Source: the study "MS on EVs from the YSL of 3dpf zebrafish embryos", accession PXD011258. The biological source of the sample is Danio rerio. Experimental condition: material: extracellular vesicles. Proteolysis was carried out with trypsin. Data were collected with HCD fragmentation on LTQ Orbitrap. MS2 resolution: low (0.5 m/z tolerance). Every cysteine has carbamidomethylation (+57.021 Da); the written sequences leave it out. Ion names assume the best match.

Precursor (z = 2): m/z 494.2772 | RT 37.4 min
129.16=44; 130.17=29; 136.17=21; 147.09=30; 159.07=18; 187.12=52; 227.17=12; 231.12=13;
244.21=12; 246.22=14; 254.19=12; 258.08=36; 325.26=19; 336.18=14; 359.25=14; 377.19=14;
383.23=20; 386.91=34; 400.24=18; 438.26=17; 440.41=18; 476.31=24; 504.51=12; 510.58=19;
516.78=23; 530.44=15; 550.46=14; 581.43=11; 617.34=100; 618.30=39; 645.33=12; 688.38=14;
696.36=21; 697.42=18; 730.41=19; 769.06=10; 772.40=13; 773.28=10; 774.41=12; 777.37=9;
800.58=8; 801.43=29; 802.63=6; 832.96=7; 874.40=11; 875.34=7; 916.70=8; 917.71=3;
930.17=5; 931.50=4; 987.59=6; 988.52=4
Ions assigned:
- y1 +K, 147.09
- y5, 530.44
- y6 +S, 617.34
- y7 +I, 730.41
- y8 +A, 801.43
- b2 +AD, 187.12
- b3 +A, 258.08
- y1-H2O, 129.16
- y4-NH3, 400.24
- a2, 159.07
- y6 13C, 618.30
- y8 13C, 802.63
Peptide call: ADAISIQAAK
Confidence in the match: 99%
Modified residues: none
Monoisotopic mass: 986.5397 Da
Bonds covered: 5 of 9
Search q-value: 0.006
Order not shown by the fragments: A1-D2, I6-A9